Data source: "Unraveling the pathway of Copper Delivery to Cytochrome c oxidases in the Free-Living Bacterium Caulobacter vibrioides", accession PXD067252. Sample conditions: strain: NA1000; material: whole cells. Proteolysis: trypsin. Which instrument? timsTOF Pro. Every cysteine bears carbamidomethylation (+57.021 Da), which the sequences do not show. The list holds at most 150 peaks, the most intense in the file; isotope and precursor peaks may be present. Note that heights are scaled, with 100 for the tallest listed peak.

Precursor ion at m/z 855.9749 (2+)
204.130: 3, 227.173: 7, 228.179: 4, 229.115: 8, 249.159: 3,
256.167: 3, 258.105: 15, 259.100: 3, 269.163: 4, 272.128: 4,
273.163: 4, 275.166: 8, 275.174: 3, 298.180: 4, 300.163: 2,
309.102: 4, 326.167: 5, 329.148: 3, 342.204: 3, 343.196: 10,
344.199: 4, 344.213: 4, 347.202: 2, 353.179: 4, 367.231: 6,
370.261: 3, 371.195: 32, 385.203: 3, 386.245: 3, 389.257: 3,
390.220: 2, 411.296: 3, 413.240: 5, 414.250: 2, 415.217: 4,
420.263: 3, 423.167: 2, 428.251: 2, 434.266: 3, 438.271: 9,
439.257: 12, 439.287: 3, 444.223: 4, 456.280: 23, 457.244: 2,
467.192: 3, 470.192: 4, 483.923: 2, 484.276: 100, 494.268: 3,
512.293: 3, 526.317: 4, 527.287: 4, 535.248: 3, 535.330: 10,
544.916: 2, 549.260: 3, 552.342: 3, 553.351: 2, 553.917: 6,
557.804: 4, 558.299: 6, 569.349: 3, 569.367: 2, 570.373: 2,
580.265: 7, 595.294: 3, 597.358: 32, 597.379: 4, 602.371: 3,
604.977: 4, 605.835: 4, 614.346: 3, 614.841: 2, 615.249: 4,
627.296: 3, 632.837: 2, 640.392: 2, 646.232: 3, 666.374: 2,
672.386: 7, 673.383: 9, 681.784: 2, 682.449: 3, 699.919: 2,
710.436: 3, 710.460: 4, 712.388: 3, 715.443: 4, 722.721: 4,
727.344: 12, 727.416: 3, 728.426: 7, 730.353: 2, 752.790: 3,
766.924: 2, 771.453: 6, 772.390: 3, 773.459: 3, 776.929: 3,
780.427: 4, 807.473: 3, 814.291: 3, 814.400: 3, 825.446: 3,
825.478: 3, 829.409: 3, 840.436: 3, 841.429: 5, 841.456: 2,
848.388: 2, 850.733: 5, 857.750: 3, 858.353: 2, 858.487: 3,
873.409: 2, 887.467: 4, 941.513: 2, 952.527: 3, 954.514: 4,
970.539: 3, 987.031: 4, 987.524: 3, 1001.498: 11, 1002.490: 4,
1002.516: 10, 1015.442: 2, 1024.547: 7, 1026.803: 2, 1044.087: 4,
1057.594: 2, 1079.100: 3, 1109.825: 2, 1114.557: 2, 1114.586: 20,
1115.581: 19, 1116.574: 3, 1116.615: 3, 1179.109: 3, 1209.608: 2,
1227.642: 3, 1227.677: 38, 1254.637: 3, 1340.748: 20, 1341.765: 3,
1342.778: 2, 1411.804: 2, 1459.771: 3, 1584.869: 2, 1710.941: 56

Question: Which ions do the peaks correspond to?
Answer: 204.13 [y2 +GK] | 275.17 [y3 +A] | 535.33 [y5 +FI] | 672.39 [y6 +H] | 771.45 [y7 +V] | 1001.50 [y9 +DD] | 1114.59 [y10 +I] | 557.80 [y10^2+] | 1227.68 [y11 +I] | 614.35 [y11^2+] | 1340.75 [y12 +L] | 727.42 [y13^2+ +L] | 258.11 [b3 +AAD] | 371.20 [b4 +L] | 484.28 [b5 +L] | 597.36 [b6 +I] | 710.44 [b7 +I] | 825.48 [b8 +D] | 605.84 [y11-NH3^2+] | 353.18 [b4-H2O] | 807.47 [b8-H2O] | 343.20 [a4] | 456.28 [a5] | 569.37 [a6] | 682.45 [a7] | 1710.94 [parent] | 227.17 [LL internal] | 342.20 [DLL internal] | 413.24 [ADLL internal] | 344.20 [a4 isotope] | 1115.58 [y10 isotope]

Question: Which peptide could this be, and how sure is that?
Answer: AADLLIIDDVHFIAGK
How sure: near certain, 99%

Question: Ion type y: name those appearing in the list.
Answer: y2, y3, y5, y6, y7, y9, y10, y11, y12 and y13.

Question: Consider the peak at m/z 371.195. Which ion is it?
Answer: m/z 371.195 is assigned as b4, that is, the first 4 residues (AADL), charge 1+.